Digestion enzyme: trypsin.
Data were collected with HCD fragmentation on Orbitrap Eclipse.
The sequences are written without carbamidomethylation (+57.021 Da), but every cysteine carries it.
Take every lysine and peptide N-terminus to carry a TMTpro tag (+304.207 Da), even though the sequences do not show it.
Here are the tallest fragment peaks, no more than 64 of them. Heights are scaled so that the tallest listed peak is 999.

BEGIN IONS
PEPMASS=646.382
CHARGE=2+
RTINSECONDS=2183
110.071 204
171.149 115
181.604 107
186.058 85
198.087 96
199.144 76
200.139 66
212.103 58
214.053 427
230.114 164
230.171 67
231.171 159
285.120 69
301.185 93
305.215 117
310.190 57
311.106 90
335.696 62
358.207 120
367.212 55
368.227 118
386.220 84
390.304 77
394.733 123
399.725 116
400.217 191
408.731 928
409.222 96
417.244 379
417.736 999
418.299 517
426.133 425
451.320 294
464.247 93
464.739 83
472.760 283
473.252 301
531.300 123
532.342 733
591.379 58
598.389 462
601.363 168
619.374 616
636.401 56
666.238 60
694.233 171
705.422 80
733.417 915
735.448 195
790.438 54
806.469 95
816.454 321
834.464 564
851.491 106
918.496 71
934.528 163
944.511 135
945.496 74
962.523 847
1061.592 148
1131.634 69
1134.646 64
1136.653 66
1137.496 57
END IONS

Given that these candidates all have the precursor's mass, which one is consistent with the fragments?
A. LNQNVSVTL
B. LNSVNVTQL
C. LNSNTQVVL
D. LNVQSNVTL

C (LNSNTQVVL). b and y ions matched in the spectrum: 2 for A, 3 for B, 8 for C and 2 for D.

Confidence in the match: 0.99
Assignments: y2 = 231.171, tag ion = 305.215, a1 = 390.304, b1 = 418.299, b2 = 532.342, a3 = 591.379, b3-18 = 601.363, b3 = 619.374, a4 = 705.422, b4 = 733.417, a5 = 806.469, b5-18 = 816.454, b5 = 834.464, a6 = 934.528, b6-18 = 944.511, b6-17 = 945.496, b6 = 962.523, b7 = 1061.592